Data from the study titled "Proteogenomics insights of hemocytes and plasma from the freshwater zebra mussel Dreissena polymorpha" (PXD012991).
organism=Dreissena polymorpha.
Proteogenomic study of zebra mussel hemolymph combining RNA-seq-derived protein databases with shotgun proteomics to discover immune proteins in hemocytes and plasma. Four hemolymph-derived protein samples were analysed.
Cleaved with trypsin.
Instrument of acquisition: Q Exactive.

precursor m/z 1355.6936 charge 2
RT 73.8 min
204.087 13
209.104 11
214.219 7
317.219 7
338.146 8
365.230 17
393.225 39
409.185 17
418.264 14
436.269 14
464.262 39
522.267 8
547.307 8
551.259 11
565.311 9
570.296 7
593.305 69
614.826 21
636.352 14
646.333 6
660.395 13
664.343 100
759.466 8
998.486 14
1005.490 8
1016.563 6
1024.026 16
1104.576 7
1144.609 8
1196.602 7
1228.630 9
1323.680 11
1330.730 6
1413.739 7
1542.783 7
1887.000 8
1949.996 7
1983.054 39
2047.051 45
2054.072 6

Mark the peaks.
mz,ion
317.219,y(3)
418.264,y(4)
547.307,y(5)
660.395,y(6)
759.466,y(7)
1016.563,y(9)
1144.609,y(10)
1330.730,y(12)
1949.996,y(17)
2047.051,y(18)
1024.026,y(18)++
393.225,b(4)
464.262,b(5)
593.305,b(6)
664.343,b(7)
1104.576,b(11)
1983.054,y(18)-CH4SO
2054.072,y(19)-CH4SO
646.333,b(7)-H2O
365.230,a(4)
436.269,a(5)
565.311,a(6)
209.104,internal HA
338.146,internal HAE
409.185,internal HAEA
570.296,internal PPFVE

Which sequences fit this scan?
AAIHAEAPPFVEM[+15.9949]SVQQEVLETGIK - 99%

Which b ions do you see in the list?
b4, b5, b6, b7 and b11.

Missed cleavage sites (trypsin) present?
No missed cleavages.